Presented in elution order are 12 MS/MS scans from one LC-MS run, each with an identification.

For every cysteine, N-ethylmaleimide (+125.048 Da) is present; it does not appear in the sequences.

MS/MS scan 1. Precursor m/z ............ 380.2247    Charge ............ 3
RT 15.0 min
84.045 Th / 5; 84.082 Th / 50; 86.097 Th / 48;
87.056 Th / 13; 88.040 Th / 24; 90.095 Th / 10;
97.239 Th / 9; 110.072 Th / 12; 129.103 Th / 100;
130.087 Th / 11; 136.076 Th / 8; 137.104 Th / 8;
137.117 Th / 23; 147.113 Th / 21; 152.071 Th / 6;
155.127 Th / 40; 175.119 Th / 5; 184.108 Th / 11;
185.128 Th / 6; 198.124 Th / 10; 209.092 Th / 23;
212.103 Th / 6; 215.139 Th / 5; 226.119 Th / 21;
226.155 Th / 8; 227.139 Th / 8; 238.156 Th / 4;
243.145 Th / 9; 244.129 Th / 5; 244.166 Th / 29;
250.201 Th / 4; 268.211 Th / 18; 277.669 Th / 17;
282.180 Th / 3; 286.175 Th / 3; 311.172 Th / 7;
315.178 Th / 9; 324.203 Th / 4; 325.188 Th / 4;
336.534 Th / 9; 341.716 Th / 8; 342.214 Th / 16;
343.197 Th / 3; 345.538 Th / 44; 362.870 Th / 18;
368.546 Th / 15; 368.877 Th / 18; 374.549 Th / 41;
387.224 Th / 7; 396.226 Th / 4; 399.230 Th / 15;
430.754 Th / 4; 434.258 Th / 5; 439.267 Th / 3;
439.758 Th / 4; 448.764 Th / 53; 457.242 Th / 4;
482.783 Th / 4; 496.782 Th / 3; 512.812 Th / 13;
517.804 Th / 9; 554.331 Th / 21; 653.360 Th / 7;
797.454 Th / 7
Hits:
#1 NKVDKPNVPK	99%
Precursor mass error: +1.5 ppm
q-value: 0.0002
Protein match: LD14179p (Dmel\CG17249, Q9W0B6)
Order not shown by the fragments: P6-V8
Fragment matches: 129.103 [y1-H2O], 448.764 [y8++], 84.082 [Imm-K-NH3], 374.549 [precursor-NH3+++], 244.166 [y2], 88.040 [Imm-D], 147.113 [y1], 226.119 [b2-NH3], 554.331 [y5], 277.669 [y5++], 342.214 [b3], 399.230 [y7++], 512.812 [y9++], 87.056 [a1], 130.087 [y1-NH3], 243.145 [b2], 341.716 [y6++], 227.139 [y2-NH3], 226.155 [y2-H2O], 311.172 [int. PNV], 797.454 [y7], 439.758 [y8-H2O++], 324.203 [b3-H2O], 457.242 [b4], 325.188 [b3-NH3], 439.267 [y4-H2O], 343.197 [int. KVD], 496.782 [b9++]

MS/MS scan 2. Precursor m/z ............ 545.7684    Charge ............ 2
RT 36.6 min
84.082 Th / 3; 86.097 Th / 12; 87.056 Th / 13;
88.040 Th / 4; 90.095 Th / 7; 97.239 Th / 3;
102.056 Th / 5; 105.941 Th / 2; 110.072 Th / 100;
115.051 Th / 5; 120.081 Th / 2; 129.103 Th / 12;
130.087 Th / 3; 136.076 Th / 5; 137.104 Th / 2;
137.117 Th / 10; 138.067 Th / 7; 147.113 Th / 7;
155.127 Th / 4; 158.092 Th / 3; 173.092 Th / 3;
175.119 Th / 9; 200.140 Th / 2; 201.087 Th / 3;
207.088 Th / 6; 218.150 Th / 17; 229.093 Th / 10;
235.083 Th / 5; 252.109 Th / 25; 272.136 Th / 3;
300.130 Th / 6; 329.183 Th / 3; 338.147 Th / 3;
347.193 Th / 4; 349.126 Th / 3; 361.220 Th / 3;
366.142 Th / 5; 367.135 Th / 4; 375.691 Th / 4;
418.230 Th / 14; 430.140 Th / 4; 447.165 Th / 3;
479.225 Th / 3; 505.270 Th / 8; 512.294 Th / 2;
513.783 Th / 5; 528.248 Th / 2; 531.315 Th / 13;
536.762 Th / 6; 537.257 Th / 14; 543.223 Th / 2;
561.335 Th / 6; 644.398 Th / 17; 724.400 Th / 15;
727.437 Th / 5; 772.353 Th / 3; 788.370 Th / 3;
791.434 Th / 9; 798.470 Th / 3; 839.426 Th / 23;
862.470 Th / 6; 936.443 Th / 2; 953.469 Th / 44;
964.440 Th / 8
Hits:
#1 HNDYSLSVR	99%
Precursor mass error: +1.8 ppm
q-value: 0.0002
Protein match: Tyrosine-protein kinase Src42A (Src42A, Q9V9J3)
Order not shown by the fragments: S5-L6, S7-V8
Fragment matches: 110.072 [Imm-H], 953.469 [y8], 252.109 [b2], 839.426 [y7], 724.400 [y6], 537.257 [precursor-NH3++], 87.056 [Imm-N], 86.097 [Imm-L/I], 175.119 [y1], 536.762 [precursor-H2O++], 561.335 [y5], 136.076 [Imm-Y], 235.083 [b2-NH3], 367.135 [b3], 88.040 [Imm-D], 158.092 [y1-NH3], 349.126 [b3-H2O], 361.220 [y3], 936.443 [y8-NH3]
Likely interfering peptide: GGNAM[Oxidation]IIAEAK, 2+, precursor 545.78. Ions: 115.051 [b2], 147.113 [y1], 218.150 [y2], 229.093 [b3], 300.130 [b4], 347.193 [y3], 418.230 [y4], 447.165 [b5], 531.315 [y5], 644.398 [y6], 791.434 [y7], 862.470 [y8]

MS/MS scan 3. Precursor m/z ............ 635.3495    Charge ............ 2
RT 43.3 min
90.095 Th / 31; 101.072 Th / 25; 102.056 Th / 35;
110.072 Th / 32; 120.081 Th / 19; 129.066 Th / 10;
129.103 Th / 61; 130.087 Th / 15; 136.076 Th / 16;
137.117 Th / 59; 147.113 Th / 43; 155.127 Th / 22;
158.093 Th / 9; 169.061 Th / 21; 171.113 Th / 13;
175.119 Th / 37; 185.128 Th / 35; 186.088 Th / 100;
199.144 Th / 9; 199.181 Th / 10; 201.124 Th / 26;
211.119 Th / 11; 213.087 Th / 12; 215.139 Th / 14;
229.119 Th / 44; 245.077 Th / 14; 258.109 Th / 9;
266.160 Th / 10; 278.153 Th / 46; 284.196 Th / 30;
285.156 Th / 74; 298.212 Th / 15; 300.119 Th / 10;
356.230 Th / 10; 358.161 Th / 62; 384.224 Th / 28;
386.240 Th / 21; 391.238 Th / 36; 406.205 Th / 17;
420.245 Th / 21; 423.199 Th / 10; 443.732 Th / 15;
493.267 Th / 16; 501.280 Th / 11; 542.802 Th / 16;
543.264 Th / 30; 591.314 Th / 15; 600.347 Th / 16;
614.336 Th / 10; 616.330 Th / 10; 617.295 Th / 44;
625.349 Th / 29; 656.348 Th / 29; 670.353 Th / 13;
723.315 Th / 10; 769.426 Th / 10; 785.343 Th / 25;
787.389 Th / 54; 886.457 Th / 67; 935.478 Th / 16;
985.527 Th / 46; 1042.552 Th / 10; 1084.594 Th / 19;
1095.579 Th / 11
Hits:
#1 AREALEVPSAAR	90%
Precursor mass error: +0.6 ppm
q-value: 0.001
Protein match: SD09427p (U4-U6-60K, Q9VVI0)
Order not shown by the fragments: A1-R2, E3-E6, P8-A11
Fragment matches: 175.119 [y1], 102.056 [Imm-E], 600.347 [y6], 591.314 [y11-NH3++], 670.353 [b6], 1095.579 [b11], 501.280 [y5], 211.119 [b2-NH3], 1042.552 [y10], 769.426 [b7], 158.093 [y1-NH3]
Likely interfering peptide: GQVVVMIHSGSR, 2+, precursor 635.34. Ions: 186.088 [b2], 285.156 [b3], 384.224 [b4], 406.205 [y4], 543.264 [y5], 614.336 [b6], 656.348 [y6], 787.389 [y7], 886.457 [y8], 985.527 [y9], 1084.594 [y10]

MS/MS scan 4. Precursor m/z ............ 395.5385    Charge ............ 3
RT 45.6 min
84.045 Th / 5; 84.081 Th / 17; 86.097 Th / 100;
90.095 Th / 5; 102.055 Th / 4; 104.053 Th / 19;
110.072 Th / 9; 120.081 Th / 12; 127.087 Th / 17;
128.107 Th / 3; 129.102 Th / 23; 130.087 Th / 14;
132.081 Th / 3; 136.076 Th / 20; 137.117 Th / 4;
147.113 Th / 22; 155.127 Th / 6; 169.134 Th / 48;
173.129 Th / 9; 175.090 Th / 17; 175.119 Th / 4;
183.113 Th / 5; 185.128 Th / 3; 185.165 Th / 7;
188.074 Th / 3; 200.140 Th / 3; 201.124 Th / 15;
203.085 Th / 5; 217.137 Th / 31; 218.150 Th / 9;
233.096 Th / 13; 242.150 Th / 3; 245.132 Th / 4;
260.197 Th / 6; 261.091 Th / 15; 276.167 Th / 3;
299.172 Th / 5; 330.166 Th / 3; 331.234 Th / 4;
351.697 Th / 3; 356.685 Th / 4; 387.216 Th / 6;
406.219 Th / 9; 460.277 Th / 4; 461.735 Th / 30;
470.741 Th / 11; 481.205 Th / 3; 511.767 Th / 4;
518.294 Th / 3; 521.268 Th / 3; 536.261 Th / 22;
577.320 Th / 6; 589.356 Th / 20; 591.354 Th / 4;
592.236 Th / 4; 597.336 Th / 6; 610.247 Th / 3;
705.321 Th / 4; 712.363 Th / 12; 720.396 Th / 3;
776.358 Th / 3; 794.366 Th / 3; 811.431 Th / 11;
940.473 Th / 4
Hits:
#1 LMEVDHEIAK	99%
Precursor mass error: +2.5 ppm
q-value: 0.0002
Order not shown by the fragments: none
Fragment matches: 86.097 [Imm-L/I], 217.137 [a2], 461.735 [y8-H2O++], 129.102 [y1-H2O], 536.261 [y9++], 147.113 [y1], 104.053 [Imm-M], 84.081 [Imm-K-NH3], 261.091 [int. ME], 201.124 [y2-NH3], 130.087 [y1-NH3], 233.096 [int. ME-CO], 712.363 [y6], 811.431 [y7], 470.741 [y8++], 406.219 [y7++], 218.150 [y2], 110.072 [Imm-H], 597.336 [y5], 84.045 [Imm-E-H2O], 299.172 [y5++], 102.055 [Imm-E], 245.132 [b2], 460.277 [y4], 331.234 [y3], 940.473 [y8], 356.685 [y6++], 185.128 [int. IA], 481.205 [int. EVDH], 200.140 [y2-H2O]

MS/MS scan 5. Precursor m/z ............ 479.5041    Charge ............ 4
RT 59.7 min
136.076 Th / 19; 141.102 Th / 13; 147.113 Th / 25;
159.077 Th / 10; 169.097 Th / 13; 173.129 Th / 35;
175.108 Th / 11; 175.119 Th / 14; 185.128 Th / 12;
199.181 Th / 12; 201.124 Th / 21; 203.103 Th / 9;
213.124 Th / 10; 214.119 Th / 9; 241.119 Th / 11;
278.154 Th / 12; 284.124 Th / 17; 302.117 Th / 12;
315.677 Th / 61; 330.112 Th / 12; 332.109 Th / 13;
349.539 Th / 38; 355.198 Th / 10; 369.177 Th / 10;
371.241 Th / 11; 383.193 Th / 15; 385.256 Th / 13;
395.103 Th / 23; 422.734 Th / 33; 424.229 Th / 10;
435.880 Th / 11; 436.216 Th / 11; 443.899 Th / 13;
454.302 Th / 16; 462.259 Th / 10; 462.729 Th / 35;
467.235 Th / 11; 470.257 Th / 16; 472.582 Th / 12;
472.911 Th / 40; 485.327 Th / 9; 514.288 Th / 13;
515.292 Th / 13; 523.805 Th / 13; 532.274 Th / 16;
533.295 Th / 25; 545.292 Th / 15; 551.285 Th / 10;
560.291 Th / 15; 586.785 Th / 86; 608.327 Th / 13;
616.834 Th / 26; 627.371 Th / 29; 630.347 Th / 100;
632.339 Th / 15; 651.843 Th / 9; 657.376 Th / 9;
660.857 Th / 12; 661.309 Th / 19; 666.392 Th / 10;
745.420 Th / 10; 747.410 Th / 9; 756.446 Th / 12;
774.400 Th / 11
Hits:
#1 KKEPVGAMSEDLPADVTK	90%
Precursor mass error: +5.5 ppm
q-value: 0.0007
Protein match: serine--tRNA ligase (SerRS, Q9VQL1)
Order not shown by the fragments: K1-E3, P4-D11, D15-T17
Fragment matches: 630.347 [y6], 586.785 [b11++], 315.677 [y6++], 533.295 [y5], 147.113 [y1], 284.124 [int. PAD], 383.193 [y15++++], 332.109 [int. SED], 462.259 [y4], 355.198 [int. KEP]

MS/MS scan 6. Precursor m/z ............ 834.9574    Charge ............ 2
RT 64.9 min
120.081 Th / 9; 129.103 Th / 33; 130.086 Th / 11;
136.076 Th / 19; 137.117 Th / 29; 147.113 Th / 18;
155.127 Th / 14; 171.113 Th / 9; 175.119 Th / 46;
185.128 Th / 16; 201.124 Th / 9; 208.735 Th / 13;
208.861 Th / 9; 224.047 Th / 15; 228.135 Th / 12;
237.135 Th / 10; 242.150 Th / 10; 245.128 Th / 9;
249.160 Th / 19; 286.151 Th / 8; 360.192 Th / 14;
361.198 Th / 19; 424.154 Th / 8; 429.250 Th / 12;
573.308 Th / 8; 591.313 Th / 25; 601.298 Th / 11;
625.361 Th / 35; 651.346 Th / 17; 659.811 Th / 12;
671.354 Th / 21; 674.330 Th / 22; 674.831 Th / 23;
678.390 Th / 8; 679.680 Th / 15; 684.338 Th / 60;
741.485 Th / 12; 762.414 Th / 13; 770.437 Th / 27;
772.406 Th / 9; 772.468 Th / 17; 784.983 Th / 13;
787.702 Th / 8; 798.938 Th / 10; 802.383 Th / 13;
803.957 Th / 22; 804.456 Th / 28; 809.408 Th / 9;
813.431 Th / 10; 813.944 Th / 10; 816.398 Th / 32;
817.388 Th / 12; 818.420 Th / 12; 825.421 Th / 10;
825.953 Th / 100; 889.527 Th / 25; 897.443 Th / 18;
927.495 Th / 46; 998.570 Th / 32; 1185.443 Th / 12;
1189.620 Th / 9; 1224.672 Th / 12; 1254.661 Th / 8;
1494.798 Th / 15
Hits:
#1 EVAQSRPEVSGLLQR	90%
Precursor mass error: +2.9 ppm
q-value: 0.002
Protein match: Phosphatidylinositol-3-phosphatase SAC1 (Sac1, Q9W0I6)
Order not shown by the fragments: V2-R6, P7-E8, V9-Q14
Fragment matches: 825.953 [precursor-H2O++], 175.119 [y1], 998.570 [y9], 770.437 [y14++], 671.354 [b6], 897.443 [b8], 772.468 [y7], 1494.798 [b14], 1224.672 [y11-NH3], 201.124 [a2], 286.151 [y2-NH3]

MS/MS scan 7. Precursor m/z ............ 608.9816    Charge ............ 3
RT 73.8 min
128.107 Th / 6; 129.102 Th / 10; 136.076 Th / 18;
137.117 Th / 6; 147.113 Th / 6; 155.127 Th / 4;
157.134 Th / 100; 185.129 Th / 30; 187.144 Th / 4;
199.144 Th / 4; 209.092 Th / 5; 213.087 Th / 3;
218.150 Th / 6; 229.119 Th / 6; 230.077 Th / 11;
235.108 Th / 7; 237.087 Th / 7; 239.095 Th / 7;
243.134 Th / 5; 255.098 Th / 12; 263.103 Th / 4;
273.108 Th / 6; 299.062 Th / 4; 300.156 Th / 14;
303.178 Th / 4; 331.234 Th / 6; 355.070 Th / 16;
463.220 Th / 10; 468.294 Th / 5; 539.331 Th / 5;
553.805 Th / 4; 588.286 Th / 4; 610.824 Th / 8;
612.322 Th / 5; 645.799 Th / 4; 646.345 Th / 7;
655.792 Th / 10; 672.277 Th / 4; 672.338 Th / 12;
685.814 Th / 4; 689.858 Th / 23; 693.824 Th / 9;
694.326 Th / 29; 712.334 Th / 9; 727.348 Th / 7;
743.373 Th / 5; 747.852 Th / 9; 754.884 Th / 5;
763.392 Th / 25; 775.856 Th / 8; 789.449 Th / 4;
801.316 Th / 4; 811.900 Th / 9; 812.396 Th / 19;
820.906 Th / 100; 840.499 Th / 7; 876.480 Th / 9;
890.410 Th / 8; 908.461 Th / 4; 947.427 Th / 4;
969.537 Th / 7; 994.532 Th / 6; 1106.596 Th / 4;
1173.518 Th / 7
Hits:
#1 AIDFSANHETSLAHLAK	99%
Precursor mass error: +3.5 ppm
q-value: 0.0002
Protein match: Geranylgeranyl transferase type-2 subunit alpha (RabGGTa, Q9VN77)
Order not shown by the fragments: A1-I2, T10-S11
Fragment matches: 157.134 [a2], 820.906 [y15++], 185.129 [b2], 763.392 [y14++], 689.858 [y13++], 812.396 [y15-NH3++], 300.156 [b3], 463.220 [int. IDFS], 129.102 [y1-H2O], 811.900 [y15-H2O++], 747.852 [b14++], 610.824 [y11++], 235.108 [int. FS], 969.537 [y9], 1173.518 [b11], 840.499 [y8], 646.345 [y12++], 218.150 [y2], 331.234 [y3], 229.119 [int. ID], 147.113 [y1], 468.294 [y4], 754.884 [y14-NH3++], 539.331 [y5], 263.103 [int. DF], 1106.596 [y10], 553.805 [y10++]

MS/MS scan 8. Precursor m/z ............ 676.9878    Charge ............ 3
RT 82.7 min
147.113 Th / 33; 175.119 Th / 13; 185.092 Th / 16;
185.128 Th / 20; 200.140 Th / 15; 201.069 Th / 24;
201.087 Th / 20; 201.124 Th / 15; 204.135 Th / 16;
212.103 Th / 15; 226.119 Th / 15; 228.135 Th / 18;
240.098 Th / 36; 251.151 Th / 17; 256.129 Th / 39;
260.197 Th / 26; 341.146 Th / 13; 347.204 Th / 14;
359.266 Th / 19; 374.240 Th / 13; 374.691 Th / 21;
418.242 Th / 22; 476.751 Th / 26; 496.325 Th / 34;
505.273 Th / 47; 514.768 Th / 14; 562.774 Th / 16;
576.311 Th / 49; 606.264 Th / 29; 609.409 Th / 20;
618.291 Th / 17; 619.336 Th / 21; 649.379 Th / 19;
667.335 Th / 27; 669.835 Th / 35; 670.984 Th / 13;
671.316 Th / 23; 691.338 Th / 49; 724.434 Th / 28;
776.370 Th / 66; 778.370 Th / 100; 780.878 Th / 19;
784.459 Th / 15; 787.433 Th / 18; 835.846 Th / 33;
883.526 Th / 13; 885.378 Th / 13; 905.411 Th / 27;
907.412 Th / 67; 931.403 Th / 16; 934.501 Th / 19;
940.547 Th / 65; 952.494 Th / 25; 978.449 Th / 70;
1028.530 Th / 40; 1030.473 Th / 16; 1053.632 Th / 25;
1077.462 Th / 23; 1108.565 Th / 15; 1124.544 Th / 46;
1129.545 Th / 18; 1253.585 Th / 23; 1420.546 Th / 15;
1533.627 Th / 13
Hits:
#1 [Gln->pyro-Glu]-QQTQHAVEGDCDIHVLK	99%
Precursor mass error: +2.2 ppm
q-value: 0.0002
Protein match: Alpha-2-HS-glycoprotein (AHSG, P12763)
Order not shown by the fragments: Q1-Q2, A6-V7, G9-D10
Fragment matches: 776.370 [b7], 1124.544 [y9], 240.098 [b2], 496.325 [y4], 835.846 [b14++], 147.113 [y1], 606.264 [b5], 724.434 [y6], 905.411 [b8], 476.751 [y7++], 260.197 [y2], 952.494 [y7], 671.316 [precursor-NH3+++], 1077.462 [b10], 1253.585 [y10], 609.409 [y5], 359.266 [y3], 780.878 [y13++], 618.291 [y10-H2O++], 562.774 [y9++], 212.103 [a2], 1420.546 [b12], 341.146 [b3], 885.378 [b15++], 670.984 [precursor-H2O+++], 1533.627 [b13]
Likely interfering peptide: VKVQSLEVGIAESDASAATR, 3+, precursor 677.70. Ions: 175.119 [y1], 347.204 [y3], 418.242 [y4], 505.273 [y5], 576.311 [y6], 691.338 [y7], 778.370 [y8], 784.459 [b7], 883.526 [b8], 907.412 [y9], 940.547 [b9], 978.449 [y10], 1053.632 [b10]

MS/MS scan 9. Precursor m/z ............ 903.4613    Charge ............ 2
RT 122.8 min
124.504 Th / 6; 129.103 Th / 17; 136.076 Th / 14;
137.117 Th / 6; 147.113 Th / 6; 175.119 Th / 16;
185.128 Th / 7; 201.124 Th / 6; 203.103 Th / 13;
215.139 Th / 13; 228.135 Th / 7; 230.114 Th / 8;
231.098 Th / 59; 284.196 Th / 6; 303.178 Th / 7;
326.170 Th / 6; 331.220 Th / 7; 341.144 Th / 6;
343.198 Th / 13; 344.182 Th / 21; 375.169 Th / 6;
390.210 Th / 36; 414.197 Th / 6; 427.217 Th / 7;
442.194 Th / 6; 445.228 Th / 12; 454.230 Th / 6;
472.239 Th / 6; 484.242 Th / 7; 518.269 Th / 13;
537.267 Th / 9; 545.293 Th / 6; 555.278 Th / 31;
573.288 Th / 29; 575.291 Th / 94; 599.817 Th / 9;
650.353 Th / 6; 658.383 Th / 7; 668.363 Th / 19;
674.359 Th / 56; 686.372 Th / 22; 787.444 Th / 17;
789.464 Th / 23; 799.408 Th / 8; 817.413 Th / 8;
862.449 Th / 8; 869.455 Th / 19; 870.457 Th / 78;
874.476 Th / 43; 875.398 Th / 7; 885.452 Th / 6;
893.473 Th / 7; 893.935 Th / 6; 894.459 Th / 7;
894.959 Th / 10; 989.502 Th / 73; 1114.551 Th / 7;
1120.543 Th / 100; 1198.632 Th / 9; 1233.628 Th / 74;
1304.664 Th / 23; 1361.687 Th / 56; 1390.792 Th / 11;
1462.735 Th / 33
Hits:
#1 TELTGALMDSIVGQSQR	99%
Precursor mass error: +5.1 ppm
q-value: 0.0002
Order not shown by the fragments: T1-E2
Fragment matches: 1120.543 [y10], 575.291 [y5], 1233.628 [y11], 989.502 [y9], 231.098 [b2], 674.359 [y6], 1361.687 [y13], 874.476 [y8], 390.210 [y3], 1462.735 [y14], 555.278 [b6-H2O], 573.288 [b6], 1304.664 [y12], 686.372 [b7], 344.182 [b3], 668.363 [b7-H2O], 787.444 [y7], 175.119 [y1], 215.139 [int. LT], 203.103 [a2], 343.198 [int. LTGA], 518.269 [y4], 445.228 [b4], 894.959 [precursor-H2O++ iso1], 817.413 [b8], 230.114 [int. TGA], 799.408 [b8-H2O], 1114.551 [b11-H2O], 894.459 [precursor-H2O++], 303.178 [y2], 185.128 [int. AL], 427.217 [b4-H2O], 484.242 [b5-H2O], 545.293 [a6], 201.124 [int. SI], 326.170 [b3-H2O]

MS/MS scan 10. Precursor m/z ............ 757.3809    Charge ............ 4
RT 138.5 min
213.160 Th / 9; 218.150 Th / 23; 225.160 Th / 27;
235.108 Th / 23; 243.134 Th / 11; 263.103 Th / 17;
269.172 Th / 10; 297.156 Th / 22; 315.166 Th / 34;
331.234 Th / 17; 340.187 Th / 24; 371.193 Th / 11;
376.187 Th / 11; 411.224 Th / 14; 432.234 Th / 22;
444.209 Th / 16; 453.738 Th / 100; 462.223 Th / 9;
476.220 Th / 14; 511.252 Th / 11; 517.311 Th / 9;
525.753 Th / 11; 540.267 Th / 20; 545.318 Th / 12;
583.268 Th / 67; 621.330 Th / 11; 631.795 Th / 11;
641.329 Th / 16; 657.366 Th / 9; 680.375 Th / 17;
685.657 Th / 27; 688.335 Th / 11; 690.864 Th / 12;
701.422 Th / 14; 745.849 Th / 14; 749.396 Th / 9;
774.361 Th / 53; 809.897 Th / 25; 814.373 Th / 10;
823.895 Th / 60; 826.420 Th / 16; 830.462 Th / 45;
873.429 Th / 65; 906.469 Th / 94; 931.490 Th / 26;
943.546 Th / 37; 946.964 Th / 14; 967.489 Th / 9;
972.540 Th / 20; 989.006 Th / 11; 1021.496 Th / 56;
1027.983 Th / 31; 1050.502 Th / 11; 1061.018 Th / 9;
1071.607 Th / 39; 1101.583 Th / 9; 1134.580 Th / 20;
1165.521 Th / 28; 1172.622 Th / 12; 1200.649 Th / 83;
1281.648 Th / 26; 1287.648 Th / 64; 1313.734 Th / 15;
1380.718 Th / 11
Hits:
#1 DFVDHVTHVDPIDGVVFIDPEYVKDR	99%
Precursor mass error: +4.1 ppm
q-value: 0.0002
Protein match: Kurtz arrestin (krz, Q9V393)
Order not shown by the fragments: D1-F2, V3-T7, P20-E21, V23-R26
Fragment matches: 453.738 [y7++], 906.469 [y7], 583.268 [b10++], 873.429 [b16++], 823.895 [b15++], 1021.496 [y8], 774.361 [b14++], 1165.521 [b10], 931.490 [y16++], 1281.648 [y10], 235.108 [a2], 1134.580 [y9], 680.375 [y5], 263.103 [b2], 826.420 [y14++], 641.329 [y10++], 946.964 [b17++], 745.849 [b13++], 476.220 [b8++], 690.864 [y11++], 1050.502 [b9], 631.795 [b11++], 621.330 [y16+++], 688.335 [b12++], 1380.718 [y11], 371.193 [int. DGVV], 525.753 [b9++], 989.006 [y17++], 511.252 [y8++], 376.187 [int. FID], 814.373 [b7], 1061.018 [b19++], 517.311 [y4]
Likely interfering peptide: NSIEQLEQELLAK, 2+, precursor 757.91. Ions: 218.150 [y2], 315.166 [b3], 331.234 [y3], 444.209 [b4], 701.422 [y6], 830.462 [y7], 943.546 [y8], 1071.607 [y9], 1200.649 [y10], 1313.734 [y11]

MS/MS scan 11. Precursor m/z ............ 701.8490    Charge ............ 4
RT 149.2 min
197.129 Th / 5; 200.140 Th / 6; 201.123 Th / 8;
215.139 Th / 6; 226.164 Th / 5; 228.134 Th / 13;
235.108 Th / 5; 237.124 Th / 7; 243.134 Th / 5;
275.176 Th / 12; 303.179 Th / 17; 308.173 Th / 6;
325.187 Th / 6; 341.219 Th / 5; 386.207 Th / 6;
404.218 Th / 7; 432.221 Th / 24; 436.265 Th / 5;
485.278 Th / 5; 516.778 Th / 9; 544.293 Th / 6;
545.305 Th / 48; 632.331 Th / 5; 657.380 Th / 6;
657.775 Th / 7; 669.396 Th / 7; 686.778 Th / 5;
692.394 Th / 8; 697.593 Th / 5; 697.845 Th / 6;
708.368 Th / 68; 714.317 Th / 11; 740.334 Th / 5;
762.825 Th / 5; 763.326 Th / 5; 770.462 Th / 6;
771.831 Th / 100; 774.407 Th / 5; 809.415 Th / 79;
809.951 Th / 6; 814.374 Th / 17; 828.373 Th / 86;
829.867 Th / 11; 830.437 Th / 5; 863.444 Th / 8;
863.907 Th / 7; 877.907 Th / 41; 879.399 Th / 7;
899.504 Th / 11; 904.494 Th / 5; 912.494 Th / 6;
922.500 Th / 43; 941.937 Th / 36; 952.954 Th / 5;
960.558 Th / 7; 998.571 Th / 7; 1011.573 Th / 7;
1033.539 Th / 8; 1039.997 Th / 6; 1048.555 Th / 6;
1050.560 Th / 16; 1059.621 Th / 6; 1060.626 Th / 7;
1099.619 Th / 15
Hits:
#1 LGHSDEDLM[Oxidation]HYLDIVQLTYLEQR	99%
Precursor mass error: +6.5 ppm
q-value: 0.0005
Protein match: ATP-binding cassette sub-family D member 3 (Abcd3, Q9VWC8)
Order not shown by the fragments: L1-H3, S4-Y11, Q22-R23
Fragment matches: 771.831 [b13++], 828.373 [b14++], 809.415 [y6], 708.368 [y5], 545.305 [y4], 922.500 [y7], 877.907 [b15++], 941.937 [b16++], 432.221 [y3], 303.179 [y2], 1050.560 [y8], 228.134 [int. VQ], 714.317 [b12++], 516.778 [y8-H2O++], 1033.539 [y8-NH3], 657.775 [b11++], 215.139 [int. LT], 308.173 [b3], 200.140 [int. VQ-CO], 697.845 [precursor-NH3++++ iso1], 1039.997 [b18-H2O++], 697.593 [precursor-NH3++++], 197.129 [int. LT-H2O], 763.326 [b13-H2O++ iso1], 762.825 [b13-H2O++], 243.134 [int. LE], 341.219 [int. IVQ], 904.494 [y7-H2O]

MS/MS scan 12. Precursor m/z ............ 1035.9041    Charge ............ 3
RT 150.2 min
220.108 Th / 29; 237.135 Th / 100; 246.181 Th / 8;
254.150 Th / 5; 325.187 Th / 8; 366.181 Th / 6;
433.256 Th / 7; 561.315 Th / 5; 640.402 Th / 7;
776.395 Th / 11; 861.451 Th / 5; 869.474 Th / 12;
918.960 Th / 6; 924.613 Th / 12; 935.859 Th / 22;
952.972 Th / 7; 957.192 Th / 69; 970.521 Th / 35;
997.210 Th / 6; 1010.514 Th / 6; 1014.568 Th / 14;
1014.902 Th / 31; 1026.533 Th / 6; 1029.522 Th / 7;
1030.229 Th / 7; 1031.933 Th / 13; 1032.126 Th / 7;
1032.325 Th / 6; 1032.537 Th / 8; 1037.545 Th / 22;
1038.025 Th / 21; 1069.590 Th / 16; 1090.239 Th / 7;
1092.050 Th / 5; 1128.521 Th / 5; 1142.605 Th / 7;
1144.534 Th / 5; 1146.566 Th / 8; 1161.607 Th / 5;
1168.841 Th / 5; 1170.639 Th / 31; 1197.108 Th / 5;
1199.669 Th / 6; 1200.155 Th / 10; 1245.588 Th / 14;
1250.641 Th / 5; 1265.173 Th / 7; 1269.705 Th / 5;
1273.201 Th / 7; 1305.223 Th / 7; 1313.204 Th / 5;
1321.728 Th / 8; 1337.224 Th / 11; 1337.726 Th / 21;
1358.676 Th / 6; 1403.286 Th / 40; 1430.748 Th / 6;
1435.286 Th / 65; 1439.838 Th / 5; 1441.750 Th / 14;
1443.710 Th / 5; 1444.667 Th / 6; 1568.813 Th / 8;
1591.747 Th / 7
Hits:
#1 VHPVGAFTM[Oxidation]GDLVNVIPM[Oxidation]RDPLILLEVK	90%
Precursor mass error: +4.5 ppm
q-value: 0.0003
Protein match: Uncharacterized protein, isoform C (Dmel\CG11883, A8DY95)
Order not shown by the fragments: V1-H2, P3-V4, G5-A6, T8-D11, L12-I16, P17-D20, P21-E26, V27-K28
Fragment matches: 237.135 [b2], 957.192 [y26+++], 1435.286 [y26++], 1403.286 [y26-CH4SO++], 1014.902 [precursor-CH4SO+++ iso1], 1337.726 [y24++ iso1], 1014.568 [precursor-CH4SO+++], 924.613 [y8], 1337.224 [y24++], 246.181 [y2], 325.187 [int. PVGA], 1305.223 [y24-CH4SO++], 1273.201 [y22++], 433.256 [b4], 1030.229 [precursor-NH3+++], 1430.748 [b26++], 1199.669 [y21++], 1128.521 [b11], 1439.838 [y12], 561.315 [b6], 254.150 [int. PVG]

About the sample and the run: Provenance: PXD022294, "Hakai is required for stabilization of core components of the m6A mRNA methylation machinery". Organism(s): Drosophila melanogaster. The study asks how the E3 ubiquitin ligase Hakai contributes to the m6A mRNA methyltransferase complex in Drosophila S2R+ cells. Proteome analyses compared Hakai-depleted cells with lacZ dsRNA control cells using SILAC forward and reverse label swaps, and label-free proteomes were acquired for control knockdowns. Sample details: strain: S2R+; material: cells; silac mix: Hakai knockdown (heavy) vs lacZ control knockdown (light), forward. Proteolysis was carried out with trypsin. Note that the data were acquired on Q Exactive Plus with HCD fragmentation.